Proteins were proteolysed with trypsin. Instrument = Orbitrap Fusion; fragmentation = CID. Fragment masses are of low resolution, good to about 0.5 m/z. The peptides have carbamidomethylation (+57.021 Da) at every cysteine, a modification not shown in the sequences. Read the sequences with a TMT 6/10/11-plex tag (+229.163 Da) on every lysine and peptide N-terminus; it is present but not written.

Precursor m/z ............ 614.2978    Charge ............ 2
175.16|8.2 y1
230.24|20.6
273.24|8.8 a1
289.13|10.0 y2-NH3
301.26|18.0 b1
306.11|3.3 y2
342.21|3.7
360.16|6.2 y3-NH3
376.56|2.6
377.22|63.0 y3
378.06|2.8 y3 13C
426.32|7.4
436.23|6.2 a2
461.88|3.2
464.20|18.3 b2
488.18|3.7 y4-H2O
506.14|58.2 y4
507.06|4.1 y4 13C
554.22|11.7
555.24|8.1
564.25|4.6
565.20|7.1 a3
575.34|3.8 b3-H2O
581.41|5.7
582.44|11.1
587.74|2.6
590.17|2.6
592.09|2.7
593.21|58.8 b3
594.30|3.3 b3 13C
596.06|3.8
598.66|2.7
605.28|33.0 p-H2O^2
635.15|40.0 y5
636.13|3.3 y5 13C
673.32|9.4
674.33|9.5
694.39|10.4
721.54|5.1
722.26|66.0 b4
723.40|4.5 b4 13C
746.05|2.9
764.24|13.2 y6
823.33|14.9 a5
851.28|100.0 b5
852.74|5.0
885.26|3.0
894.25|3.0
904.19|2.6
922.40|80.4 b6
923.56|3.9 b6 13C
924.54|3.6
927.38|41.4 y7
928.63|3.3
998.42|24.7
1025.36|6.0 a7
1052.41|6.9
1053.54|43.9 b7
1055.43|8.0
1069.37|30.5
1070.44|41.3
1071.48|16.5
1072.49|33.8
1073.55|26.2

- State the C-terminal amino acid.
  Arginine, symbol R.

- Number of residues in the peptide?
  8 residues in total.

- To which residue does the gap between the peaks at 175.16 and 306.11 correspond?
  That is a gap of 130.95, so it matches methionine (M) (residue mass 131.04).

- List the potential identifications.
  AYEEEAMR, very high, 99%

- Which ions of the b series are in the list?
  b1, b2, b3, b4, b5, b6 and b7.

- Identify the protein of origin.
  Uncharacterized protein (PAPYR_10120, A0ABQ8UCE1), residues 279 to 286.